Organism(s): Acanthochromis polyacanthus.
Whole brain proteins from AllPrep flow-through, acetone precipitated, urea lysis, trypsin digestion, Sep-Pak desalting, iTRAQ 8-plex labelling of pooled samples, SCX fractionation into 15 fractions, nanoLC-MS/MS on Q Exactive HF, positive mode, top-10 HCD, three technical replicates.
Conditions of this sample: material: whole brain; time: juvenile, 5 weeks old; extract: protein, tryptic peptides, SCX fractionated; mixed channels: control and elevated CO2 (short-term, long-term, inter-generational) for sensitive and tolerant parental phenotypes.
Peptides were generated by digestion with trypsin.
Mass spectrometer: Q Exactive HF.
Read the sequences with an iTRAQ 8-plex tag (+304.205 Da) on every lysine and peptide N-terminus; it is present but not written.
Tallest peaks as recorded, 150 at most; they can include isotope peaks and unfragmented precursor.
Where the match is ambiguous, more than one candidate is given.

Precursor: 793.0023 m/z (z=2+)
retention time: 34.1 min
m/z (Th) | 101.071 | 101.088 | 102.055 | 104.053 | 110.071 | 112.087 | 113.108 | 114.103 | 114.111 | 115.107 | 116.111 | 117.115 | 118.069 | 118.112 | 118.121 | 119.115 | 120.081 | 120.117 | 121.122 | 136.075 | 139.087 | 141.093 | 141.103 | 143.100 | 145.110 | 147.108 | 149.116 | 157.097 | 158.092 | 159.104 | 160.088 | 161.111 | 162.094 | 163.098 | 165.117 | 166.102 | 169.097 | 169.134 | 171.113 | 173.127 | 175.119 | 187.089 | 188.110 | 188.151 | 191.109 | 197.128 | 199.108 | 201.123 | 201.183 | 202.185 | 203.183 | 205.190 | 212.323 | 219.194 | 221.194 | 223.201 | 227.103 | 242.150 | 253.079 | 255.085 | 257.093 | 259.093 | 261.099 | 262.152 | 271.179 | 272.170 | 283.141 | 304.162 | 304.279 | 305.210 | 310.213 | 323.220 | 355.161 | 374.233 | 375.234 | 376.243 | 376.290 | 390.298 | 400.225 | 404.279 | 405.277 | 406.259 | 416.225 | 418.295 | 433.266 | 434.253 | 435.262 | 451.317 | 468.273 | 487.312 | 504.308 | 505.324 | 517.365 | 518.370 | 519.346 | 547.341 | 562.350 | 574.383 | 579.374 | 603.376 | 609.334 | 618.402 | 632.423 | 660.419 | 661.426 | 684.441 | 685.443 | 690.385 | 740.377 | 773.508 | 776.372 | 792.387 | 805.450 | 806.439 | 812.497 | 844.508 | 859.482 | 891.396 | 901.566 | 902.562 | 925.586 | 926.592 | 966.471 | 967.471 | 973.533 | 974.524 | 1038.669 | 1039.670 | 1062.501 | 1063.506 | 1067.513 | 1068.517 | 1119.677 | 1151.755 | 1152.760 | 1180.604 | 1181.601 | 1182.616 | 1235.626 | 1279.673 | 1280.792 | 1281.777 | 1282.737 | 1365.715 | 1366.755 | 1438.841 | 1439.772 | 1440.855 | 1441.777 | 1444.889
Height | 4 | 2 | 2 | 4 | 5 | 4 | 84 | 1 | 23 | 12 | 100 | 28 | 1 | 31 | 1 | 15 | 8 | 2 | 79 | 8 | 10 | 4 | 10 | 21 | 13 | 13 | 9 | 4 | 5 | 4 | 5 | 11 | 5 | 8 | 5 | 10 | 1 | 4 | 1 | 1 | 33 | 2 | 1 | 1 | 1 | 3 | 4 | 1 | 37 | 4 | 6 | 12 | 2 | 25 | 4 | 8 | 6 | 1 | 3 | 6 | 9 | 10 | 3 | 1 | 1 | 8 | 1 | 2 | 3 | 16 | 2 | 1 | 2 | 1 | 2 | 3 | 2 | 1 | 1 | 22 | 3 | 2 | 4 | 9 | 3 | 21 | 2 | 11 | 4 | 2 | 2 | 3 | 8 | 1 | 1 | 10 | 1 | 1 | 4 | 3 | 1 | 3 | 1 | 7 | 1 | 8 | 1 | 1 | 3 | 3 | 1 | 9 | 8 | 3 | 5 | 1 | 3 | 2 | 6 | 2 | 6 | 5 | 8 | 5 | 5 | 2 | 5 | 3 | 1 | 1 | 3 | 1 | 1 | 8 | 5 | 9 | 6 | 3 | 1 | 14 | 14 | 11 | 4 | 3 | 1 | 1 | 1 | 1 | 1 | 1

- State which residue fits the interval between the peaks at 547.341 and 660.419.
  Delta = 113.078; match: leucine or isoleucine (L/I) (residue mass 113.084).

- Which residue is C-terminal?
  Residue: arginine (R).

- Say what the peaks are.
  y1 +R: 175.119
y2 +S: 262.152
y3 +I: 375.234
y6 +PVI: 684.441
y7 +Q: 812.497
y8 +L: 925.586
y9 +L: 1038.669
y10 +L: 1151.755
b1 +E: 434.253
b2 +L: 547.341
b3 +L: 660.419
b4 +L: 773.508
b5 +Q: 901.566
y1-NH3: 158.092
a1: 406.259
a2: 519.346
a3: 632.423
immonium Q: 101.071
immonium E: 102.055
immonium R-NH3: 112.087
intact tag: 305.210
reporter ion: 113.108
reporter ion: 114.103
reporter ion: 114.111
reporter ion: 115.107
reporter ion: 116.111
reporter ion: 117.115
reporter ion: 118.112
reporter ion: 118.121
reporter ion: 119.115
reporter ion: 120.117
reporter ion: 121.122
b3 M+1: 661.426
y6 M+1: 685.443
b5 M+1: 902.562
y8 M+1: 926.592
y9 M+1: 1039.670
y10 M+1: 1152.760

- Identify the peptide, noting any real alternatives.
  ELLLQPVIISR [0.99]

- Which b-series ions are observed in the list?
  b1, b2, b3, b4 and b5.

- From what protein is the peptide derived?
  Actin-related protein 2/3 complex subunit 4 (A0A3Q1GHK8), residues 45 to 55.